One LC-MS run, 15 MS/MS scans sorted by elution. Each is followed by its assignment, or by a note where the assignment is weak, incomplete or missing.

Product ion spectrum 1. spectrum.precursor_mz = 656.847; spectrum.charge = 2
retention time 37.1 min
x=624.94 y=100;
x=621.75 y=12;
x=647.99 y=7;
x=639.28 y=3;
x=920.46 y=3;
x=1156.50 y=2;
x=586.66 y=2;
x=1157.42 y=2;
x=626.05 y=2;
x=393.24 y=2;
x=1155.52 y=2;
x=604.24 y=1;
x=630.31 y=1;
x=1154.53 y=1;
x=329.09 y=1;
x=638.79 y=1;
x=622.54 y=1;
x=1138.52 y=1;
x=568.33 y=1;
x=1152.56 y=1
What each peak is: y(3)+ +AM(+15.99)R 393.24, y(5)+ +ID 621.75, b(6)+ 920.46, prec-H2O++ 647.99
Suggested sequence: (+304.21)-TAQSIDAM(+15.99)R
Reliability: tentative, 50%
Other contenders: other (tentative, 50%)

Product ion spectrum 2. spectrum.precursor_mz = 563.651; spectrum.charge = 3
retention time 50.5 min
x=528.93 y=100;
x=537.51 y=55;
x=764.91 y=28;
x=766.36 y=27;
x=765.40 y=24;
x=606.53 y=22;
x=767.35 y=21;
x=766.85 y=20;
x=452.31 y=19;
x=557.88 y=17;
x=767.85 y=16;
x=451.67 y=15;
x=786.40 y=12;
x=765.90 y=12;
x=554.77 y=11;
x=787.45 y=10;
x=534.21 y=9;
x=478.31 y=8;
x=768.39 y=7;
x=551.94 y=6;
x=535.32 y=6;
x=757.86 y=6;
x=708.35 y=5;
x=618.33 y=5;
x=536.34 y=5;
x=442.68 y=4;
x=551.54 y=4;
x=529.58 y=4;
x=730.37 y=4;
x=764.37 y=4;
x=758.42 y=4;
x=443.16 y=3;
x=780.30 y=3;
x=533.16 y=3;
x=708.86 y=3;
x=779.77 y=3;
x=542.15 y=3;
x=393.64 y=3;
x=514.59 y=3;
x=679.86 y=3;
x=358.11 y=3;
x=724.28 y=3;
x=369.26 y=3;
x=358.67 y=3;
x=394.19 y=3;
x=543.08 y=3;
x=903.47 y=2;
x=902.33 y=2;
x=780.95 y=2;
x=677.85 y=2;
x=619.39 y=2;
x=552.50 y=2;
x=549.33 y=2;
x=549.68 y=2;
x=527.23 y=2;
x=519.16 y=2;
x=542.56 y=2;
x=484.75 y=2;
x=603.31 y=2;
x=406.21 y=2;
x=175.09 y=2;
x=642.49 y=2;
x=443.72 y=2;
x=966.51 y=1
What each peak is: none
Suggested sequence: no confident match

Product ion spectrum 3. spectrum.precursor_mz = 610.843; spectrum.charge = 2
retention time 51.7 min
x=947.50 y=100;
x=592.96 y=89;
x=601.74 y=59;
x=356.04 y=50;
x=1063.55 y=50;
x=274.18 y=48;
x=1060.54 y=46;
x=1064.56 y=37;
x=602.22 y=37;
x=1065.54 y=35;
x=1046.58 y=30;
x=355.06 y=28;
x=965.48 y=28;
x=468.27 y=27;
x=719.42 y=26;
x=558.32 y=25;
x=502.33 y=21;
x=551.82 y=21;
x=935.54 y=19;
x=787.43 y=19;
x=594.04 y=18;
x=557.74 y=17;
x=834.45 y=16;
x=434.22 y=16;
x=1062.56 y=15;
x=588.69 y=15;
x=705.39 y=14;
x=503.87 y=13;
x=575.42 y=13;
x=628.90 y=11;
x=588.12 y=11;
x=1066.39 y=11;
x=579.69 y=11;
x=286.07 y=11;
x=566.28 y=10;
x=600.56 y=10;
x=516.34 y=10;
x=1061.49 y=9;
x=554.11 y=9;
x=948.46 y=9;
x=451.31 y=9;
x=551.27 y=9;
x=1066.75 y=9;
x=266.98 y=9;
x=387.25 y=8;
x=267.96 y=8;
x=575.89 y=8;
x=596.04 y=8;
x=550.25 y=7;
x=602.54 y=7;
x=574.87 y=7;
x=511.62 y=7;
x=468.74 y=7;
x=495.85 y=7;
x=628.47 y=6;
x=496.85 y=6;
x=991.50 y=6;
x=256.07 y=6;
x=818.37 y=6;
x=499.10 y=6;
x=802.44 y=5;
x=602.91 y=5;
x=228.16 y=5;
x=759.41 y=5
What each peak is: y(2)+ +VR 274.18, y(4)+ +VE 502.33, y(7)+ +GVE 787.43, b(1)+ +(+304.21)-E 434.22, b(4)+ +GVE 719.42, b(5)+ +V 818.37, b(6)+ +E 947.50, b(7)+ +V 1046.58, prec-H2O++ 601.74, b(6)+ iso1 948.46
Suggested sequence: (+304.21)-EGVEVEVR
Reliability: tentative, 45%
Other contenders: other (tentative, 55%)

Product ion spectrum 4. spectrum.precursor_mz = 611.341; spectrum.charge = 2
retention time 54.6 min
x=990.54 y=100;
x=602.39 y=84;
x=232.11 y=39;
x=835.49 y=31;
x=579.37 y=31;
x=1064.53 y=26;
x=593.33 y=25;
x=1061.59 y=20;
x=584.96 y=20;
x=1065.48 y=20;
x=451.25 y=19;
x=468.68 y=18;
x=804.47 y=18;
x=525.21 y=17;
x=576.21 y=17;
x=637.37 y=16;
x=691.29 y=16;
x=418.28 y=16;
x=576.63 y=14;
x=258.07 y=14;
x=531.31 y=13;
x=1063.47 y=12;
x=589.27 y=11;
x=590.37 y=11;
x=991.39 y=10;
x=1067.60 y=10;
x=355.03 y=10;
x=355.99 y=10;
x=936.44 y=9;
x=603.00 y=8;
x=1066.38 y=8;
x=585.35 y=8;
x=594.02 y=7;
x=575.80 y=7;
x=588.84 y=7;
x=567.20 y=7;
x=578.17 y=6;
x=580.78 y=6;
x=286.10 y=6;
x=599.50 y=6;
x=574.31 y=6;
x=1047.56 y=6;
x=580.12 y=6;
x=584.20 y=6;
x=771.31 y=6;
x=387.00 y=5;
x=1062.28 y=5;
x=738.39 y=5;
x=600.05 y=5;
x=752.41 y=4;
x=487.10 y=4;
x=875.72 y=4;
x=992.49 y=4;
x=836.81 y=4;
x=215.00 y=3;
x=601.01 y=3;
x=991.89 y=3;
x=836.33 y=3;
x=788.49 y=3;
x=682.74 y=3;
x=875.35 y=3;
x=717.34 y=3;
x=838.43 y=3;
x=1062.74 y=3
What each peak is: y(2)+ +GR 232.11, y(5)+ +LAD 531.31, y(7)+ +GE 717.34, b(4)+ 691.29, b(7)+ +LAD 990.54, b(8)+ +G 1047.56, b(1)+ or y(4)+ 418.28, b(5)+ or y(8)+ 804.47, prec-H2O++ 602.39, b(7)+ iso1 991.39
Suggested sequence: (+304.21)-LSGELADGR
Reliability: good, 85%
Other contenders: other (speculative, 15%)
Mods: a TMTpro tag on the N-terminus; Elemental formula: C45[13C]7H89N13[15N]2O18; Backbone bonds with an ion: 4 of 8; Taxon: Streptomyces formicae; Order taken from the database: L1-S2, G3-E4, L5-D7

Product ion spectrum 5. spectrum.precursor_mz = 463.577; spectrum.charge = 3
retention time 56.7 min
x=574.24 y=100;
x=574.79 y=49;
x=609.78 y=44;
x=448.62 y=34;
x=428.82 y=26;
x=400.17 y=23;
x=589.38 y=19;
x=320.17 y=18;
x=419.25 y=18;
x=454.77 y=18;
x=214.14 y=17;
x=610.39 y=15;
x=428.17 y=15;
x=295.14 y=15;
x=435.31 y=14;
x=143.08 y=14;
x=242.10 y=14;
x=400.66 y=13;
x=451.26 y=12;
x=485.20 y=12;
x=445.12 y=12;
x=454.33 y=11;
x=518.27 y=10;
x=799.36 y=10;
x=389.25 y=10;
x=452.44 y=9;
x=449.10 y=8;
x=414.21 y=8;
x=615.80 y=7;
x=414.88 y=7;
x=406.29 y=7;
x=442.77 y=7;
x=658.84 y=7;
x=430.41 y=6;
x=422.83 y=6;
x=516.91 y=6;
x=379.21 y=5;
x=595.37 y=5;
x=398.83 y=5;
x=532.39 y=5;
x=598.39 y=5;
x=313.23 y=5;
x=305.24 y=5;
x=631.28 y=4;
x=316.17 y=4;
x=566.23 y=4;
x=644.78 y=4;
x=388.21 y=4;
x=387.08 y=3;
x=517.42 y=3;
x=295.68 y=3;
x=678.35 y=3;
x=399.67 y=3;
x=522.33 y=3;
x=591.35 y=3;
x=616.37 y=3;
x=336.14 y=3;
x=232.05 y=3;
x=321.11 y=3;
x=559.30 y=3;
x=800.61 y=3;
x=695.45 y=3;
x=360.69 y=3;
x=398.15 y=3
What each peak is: none
Suggested sequence: no confident match

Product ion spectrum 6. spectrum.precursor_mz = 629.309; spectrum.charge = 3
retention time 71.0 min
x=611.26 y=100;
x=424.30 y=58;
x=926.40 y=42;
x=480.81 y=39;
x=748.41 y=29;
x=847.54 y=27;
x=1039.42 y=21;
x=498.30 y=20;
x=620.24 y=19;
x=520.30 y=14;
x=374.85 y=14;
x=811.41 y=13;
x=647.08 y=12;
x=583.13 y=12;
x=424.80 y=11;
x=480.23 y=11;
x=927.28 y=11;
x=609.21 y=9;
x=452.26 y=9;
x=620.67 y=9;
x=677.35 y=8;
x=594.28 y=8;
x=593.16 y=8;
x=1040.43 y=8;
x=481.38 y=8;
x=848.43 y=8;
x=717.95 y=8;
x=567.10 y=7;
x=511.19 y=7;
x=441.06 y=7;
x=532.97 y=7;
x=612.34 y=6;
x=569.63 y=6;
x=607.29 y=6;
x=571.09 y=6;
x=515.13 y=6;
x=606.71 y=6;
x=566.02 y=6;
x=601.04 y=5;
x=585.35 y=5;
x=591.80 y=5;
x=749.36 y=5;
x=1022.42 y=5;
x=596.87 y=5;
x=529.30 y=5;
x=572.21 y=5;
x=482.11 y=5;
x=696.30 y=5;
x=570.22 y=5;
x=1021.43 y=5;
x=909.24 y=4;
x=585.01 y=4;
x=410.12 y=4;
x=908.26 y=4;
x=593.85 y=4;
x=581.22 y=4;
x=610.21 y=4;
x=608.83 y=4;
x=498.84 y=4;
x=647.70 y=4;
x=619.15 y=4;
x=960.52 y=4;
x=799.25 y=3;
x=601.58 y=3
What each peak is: none
Suggested sequence: no reliable match

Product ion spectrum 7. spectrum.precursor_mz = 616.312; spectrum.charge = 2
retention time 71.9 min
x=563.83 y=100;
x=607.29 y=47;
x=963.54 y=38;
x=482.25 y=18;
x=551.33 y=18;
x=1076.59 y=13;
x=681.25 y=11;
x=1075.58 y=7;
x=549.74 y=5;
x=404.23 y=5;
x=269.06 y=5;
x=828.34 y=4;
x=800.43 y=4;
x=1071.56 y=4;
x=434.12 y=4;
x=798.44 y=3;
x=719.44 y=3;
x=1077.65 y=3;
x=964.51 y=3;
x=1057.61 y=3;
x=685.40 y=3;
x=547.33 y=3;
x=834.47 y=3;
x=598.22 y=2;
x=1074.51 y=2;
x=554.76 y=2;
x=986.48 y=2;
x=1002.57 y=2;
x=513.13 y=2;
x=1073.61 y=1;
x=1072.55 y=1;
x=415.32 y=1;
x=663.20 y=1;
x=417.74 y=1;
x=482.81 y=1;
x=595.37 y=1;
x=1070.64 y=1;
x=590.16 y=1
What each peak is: none
Suggested sequence: not identified

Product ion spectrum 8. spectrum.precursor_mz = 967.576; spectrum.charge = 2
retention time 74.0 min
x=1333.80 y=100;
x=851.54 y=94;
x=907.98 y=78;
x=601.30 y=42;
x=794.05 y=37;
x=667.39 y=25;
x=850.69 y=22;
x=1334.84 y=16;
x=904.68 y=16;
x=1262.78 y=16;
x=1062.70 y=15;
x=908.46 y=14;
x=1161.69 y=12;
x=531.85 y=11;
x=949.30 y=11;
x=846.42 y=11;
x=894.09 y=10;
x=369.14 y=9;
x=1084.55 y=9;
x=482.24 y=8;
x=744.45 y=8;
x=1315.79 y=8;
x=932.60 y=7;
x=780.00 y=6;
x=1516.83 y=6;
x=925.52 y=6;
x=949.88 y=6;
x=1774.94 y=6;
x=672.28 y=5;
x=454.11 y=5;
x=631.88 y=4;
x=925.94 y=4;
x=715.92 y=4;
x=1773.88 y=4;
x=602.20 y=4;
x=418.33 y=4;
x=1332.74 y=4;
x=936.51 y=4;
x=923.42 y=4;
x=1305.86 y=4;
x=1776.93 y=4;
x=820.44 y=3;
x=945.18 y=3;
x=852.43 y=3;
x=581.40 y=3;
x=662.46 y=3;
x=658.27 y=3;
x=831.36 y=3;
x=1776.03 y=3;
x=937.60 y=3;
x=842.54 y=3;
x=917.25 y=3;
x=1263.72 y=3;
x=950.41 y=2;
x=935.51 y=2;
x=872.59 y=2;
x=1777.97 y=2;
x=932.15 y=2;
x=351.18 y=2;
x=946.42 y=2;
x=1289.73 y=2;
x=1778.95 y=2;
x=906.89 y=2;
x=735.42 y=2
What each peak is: none
Suggested sequence: no confident match

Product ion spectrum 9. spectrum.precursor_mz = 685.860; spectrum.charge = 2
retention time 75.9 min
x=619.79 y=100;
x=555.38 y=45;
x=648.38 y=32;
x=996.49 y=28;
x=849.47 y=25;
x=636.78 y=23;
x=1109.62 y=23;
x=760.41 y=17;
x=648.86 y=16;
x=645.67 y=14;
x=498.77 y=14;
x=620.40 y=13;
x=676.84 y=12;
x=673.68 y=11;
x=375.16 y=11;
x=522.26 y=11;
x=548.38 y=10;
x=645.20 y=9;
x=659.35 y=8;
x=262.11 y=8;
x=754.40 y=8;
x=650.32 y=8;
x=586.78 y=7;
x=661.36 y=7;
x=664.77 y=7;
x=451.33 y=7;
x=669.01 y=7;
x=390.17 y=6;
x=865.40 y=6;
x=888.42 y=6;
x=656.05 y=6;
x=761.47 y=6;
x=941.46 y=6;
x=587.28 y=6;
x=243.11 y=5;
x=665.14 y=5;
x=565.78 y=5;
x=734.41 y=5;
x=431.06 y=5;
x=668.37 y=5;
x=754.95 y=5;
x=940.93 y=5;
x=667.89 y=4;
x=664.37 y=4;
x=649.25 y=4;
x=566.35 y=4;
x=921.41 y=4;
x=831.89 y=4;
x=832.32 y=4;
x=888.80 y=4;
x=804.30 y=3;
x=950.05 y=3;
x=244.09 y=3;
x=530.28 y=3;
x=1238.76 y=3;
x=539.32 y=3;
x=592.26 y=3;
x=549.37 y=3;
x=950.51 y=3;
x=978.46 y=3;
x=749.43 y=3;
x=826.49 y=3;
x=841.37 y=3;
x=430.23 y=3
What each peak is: none
Suggested sequence: not identified

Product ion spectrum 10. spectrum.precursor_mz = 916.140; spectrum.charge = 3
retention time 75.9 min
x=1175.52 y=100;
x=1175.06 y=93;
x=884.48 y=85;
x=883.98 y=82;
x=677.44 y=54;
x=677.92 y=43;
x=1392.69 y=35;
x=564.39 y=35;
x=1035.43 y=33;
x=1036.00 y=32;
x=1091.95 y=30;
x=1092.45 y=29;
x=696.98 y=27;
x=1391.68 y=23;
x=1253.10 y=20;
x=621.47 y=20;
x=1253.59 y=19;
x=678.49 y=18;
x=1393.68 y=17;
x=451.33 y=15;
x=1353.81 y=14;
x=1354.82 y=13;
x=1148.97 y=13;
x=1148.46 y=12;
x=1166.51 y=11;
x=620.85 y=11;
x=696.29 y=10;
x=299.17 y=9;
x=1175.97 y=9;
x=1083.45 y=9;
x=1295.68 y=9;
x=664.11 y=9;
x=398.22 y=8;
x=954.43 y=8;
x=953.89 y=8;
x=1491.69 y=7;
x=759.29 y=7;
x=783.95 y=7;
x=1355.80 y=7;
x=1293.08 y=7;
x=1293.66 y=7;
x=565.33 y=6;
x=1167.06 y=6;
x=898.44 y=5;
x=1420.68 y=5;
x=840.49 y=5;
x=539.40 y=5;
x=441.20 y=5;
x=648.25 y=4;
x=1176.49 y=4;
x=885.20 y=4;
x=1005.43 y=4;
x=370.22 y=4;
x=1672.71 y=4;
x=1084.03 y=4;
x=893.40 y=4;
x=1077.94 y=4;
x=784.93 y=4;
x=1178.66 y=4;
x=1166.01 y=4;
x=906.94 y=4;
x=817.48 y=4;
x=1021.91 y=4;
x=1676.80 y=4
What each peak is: none
Suggested sequence: not identified

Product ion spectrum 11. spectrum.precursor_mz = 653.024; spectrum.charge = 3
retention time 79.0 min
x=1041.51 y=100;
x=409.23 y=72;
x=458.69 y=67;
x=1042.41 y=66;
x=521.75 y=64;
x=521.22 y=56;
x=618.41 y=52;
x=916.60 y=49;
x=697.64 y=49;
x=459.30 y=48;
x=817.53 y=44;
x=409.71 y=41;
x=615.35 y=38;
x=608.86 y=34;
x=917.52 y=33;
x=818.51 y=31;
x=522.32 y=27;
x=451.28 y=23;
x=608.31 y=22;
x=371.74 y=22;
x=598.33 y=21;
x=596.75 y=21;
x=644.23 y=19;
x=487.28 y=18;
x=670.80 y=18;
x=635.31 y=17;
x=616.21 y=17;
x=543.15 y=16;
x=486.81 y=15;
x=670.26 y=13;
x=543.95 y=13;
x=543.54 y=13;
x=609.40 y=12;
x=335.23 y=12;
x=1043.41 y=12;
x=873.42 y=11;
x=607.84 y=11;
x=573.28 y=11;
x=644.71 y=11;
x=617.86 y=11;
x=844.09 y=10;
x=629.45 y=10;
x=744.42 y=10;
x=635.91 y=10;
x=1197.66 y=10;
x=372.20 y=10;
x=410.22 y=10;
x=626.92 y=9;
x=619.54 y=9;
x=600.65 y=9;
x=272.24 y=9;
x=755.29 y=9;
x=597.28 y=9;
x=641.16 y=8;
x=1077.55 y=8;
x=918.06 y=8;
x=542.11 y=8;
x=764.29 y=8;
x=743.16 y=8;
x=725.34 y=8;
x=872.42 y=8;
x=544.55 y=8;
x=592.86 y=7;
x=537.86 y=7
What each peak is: y(5)+ 615.35, y(6)+ +Q 743.16, y(6)++ 372.20, y(7)+ +E 872.42, y(11)++ 670.80, b(3)+ +(+304.21)-SLL 618.41, b(7)++ 543.54, b(8)++ +E 608.31, y(5)-H2O+ 597.28, y(5)-NH3+ 598.33, y(6)-H2O+ 725.34, b(2)-H2O+ 487.28, y(5)+ iso1 616.21, b(3)+ iso1 619.54
Suggested sequence: (+304.21)-SLLPQELEQPDDLR
Reliability: fair, 80%
Other contenders: other (speculative, 20%)

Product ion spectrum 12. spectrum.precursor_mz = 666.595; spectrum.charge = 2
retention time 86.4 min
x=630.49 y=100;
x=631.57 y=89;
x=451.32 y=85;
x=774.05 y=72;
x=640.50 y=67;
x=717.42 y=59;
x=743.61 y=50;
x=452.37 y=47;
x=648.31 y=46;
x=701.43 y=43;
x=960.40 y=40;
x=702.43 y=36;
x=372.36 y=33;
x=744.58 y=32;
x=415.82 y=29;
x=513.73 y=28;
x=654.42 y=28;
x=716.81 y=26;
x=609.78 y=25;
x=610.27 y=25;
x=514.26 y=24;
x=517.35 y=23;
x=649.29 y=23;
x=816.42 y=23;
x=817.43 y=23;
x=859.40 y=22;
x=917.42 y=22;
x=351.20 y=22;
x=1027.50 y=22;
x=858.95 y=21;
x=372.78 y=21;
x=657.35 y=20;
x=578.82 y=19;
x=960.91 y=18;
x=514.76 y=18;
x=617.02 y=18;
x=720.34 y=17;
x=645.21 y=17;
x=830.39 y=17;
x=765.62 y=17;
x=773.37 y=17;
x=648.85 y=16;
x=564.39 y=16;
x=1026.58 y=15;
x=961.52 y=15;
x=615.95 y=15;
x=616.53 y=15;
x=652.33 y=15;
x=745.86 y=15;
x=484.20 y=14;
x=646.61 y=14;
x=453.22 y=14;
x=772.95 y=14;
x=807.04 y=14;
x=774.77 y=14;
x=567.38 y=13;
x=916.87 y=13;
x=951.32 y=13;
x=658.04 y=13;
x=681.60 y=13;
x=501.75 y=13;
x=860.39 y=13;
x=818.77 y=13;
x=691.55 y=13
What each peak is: none
Suggested sequence: unassigned

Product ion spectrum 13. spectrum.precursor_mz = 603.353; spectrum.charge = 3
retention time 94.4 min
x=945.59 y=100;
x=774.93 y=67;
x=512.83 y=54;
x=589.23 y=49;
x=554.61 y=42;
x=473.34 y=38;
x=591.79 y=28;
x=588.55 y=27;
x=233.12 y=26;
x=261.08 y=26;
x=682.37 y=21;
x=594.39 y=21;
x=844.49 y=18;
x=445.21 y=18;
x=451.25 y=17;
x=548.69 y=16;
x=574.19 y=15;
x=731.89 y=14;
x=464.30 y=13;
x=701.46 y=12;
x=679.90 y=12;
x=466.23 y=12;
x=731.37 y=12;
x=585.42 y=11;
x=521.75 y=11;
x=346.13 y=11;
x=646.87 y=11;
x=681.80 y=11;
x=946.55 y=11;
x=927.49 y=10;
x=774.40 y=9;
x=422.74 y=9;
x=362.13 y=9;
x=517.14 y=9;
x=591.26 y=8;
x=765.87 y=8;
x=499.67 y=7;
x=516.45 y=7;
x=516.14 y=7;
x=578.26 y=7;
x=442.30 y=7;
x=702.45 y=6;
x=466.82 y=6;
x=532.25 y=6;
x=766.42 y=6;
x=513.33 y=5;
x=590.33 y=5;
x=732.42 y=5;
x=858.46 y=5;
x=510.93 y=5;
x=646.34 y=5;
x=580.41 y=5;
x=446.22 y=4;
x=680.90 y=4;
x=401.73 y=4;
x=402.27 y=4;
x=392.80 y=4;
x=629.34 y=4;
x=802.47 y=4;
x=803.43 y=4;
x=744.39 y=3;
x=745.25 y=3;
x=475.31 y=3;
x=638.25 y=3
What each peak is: y(3)+ +NGR 346.13, y(4)+ +V 445.21, y(5)+ +A 516.45, y(6)+ +L 629.34, y(7)+ +D 744.39, y(8)+ +N 858.46, b(4)+ 701.46, b(5)+ +T 802.47, b(9)++ 646.87, b(10)++ +A 682.37, b(11)++ +V 731.89, b(2)-H2O+ 513.33, y(4)+ iso1 446.22, b(4)+ iso1 702.45
Suggested sequence: (+304.21)-LLAVTFNDLAVNGR picked at isotope +1
Reliability: good, 90%
Other contenders: none
Mods: a TMTpro tag on the N-terminus; Elemental formula: C75[13C]7H136N20[15N]2O23; Backbone bonds with an ion: 8 of 13; Order taken from the database: L1-V4, N12-R14

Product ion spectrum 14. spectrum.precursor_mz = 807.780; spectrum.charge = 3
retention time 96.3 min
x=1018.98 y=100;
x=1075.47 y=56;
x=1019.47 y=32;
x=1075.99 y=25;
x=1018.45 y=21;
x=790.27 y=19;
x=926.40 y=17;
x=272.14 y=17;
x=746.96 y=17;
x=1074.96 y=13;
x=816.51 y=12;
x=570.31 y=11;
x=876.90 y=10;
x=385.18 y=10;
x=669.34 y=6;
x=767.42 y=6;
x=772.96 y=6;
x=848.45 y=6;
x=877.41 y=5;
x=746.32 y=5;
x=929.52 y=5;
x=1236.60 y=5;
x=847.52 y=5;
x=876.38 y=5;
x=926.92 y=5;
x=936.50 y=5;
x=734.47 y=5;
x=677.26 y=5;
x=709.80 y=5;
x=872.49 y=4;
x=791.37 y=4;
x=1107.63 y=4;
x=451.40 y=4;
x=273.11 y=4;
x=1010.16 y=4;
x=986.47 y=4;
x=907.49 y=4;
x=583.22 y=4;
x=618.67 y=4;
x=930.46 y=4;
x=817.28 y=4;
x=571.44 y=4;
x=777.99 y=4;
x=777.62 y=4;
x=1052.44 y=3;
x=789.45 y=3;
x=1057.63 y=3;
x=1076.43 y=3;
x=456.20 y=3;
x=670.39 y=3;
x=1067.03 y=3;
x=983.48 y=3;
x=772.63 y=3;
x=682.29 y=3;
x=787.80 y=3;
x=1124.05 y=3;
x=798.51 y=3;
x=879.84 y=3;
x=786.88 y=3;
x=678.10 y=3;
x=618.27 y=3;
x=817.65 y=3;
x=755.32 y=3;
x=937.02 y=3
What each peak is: none
Suggested sequence: no reliable match

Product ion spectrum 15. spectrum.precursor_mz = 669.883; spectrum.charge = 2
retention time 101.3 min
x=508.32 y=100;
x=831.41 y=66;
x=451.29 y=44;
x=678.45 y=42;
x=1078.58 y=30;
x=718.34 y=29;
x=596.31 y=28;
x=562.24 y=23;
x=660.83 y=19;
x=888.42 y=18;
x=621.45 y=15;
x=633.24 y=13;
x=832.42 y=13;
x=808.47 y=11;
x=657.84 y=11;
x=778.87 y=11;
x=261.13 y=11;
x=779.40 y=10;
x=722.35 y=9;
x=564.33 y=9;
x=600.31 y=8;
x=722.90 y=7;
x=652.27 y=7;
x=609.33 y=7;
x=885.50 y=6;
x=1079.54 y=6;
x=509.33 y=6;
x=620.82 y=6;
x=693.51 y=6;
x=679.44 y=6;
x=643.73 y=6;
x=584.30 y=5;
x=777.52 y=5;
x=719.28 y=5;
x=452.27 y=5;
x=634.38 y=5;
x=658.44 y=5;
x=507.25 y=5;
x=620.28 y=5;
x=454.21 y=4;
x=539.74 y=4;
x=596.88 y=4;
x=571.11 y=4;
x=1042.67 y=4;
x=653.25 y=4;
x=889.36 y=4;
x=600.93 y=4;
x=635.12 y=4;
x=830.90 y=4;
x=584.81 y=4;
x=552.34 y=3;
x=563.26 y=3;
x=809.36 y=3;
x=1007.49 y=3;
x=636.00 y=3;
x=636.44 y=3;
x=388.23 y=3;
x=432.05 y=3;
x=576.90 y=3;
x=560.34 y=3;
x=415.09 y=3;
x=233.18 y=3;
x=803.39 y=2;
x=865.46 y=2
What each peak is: none
Suggested sequence: none found

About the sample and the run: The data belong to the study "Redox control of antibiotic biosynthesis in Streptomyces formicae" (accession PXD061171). Sample species: Streptomyces formicae. Conditions of this sample: material: whole-cell biomass; medium: SFM agar; time: 5 days growth. The peptides come from proteins digested with trypsin. Instrument: Orbitrap Eclipse, CID. Expect fragment mass errors of up to 0.5 m/z.